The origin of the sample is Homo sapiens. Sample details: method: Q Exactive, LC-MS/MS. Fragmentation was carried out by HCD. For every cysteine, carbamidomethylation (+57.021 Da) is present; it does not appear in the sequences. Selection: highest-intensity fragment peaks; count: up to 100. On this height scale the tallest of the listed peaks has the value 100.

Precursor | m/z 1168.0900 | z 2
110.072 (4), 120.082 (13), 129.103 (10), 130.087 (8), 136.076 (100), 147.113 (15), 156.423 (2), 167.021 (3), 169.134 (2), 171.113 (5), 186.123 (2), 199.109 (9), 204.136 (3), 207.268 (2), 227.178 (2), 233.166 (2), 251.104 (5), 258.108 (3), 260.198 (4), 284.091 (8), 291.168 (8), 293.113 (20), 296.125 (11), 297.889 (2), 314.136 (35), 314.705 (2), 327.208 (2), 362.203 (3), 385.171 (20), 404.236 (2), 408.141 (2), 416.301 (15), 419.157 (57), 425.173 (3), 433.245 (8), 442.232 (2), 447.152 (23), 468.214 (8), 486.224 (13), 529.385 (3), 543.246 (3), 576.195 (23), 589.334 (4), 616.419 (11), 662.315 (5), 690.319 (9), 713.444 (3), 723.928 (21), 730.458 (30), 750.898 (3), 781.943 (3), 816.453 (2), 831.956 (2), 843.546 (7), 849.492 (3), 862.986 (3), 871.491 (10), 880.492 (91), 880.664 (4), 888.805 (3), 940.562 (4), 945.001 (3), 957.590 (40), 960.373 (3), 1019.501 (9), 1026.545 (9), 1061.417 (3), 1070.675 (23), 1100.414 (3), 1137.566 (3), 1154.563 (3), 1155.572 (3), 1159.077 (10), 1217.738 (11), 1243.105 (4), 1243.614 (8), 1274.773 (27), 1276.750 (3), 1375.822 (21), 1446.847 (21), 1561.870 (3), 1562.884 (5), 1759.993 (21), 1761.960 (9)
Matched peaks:
mz,ion
120.082,immonium F
129.103,y(1)-H2O
130.087,y(1)-NH3
136.076,immonium Y
147.113,y(1)
171.113,int PT-CO
199.109,int PT
260.198,y(2)
284.091,b(3)
293.113,int YE
296.125,int PTD-H2O
314.136,int PTD
385.171,int PTDA
408.141,int DYE
416.301,y(3)
419.157,a(4)
447.152,b(4)
486.224,int PTDAT
529.385,y(4)
543.246,int PTDATG
576.195,b(5)
616.419,y(5)
713.444,y(6)-NH3
723.928,y(13)²⁺
730.458,y(6)
831.956,y(15)²⁺
843.546,y(7)
871.491,y(16)-H2O²⁺
880.492,y(16)²⁺
940.562,y(8)-NH3
945.001,y(17)²⁺
957.590,y(8)
960.373,b(9)
1026.545,y(18)²⁺
1061.417,b(10)
1070.675,y(9)
1100.414,b(11)-H2O
1159.077,parent-H2O²⁺
1217.738,y(10)
1274.773,y(11)
1375.822,y(12)
1446.847,y(13)
1561.870,y(14)
1562.884,y(14) isotope
1759.993,y(16)
Peptide: (pyro)-QGDYEPTDATGFININSLRLK
How sure: secure
Modified residues: cyclisation to pyroglutamate on the N-terminus; Theoretical neutral mass: 2334.1492 Da; Precursor error: +7.0 ppm; Share of listed intensity explained: 84%; Bond coverage: 18 of 20; Species: Homo sapiens; Observed mass: 2334.165 Da